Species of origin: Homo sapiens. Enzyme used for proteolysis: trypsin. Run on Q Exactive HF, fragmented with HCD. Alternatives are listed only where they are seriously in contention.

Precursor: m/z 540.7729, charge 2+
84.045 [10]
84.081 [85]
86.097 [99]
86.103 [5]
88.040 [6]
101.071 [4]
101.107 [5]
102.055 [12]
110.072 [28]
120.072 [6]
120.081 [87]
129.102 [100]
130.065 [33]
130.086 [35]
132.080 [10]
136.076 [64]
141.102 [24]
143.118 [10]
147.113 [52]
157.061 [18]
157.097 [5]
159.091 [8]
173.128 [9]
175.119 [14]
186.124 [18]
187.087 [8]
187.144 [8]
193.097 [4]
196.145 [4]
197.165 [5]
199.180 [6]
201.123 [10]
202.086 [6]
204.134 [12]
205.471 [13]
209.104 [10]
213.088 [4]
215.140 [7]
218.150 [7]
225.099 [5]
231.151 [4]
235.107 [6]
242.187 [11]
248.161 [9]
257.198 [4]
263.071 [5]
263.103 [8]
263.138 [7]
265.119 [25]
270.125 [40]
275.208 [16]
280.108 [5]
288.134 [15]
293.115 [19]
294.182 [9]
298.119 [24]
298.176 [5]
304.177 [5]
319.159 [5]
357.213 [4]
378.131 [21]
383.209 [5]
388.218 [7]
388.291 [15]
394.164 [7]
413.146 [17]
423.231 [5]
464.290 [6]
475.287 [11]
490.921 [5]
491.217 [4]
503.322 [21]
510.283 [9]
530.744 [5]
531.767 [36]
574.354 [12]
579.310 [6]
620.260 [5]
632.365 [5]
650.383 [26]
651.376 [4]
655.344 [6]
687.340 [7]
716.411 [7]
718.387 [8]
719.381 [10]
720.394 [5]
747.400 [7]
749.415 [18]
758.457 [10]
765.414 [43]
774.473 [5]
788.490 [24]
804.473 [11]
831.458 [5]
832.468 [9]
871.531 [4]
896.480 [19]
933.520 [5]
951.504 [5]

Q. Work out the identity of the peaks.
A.
- 84.045: Imm-E-H2O
- 84.081: Imm-K-NH3
- 86.097: Imm-L/I
- 88.040: Imm-D
- 101.107: Imm-K
- 102.055: a1
- 120.081: Imm-F
- 129.102: y1-H2O
- 130.086: y1-NH3
- 147.113: y1
- 159.091: Imm-W
- 257.198: y2-H2O
- 275.208: y2
- 288.134: a2
- 298.119: b2-H2O
- 357.213: int(DLK)
- 378.131: int(DFD)
- 383.209: y6++
- 388.291: y3
- 413.146: b3-H2O
- 491.217: int(DFDL)
- 503.322: y4
- 531.767: parent-H2O++
- 632.365: y5-H2O
- 650.383: y5
- 747.400: y6-H2O
- 765.414: y6
- 951.504: y7

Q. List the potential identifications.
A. EWDFDLKK (prob. 0.99)

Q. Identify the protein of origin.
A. Translation machinery-associated protein 16 (TMA16, Q96EY4), residues 145 to 152.

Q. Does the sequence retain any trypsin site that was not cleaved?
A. 1, on the C-terminal side of K7.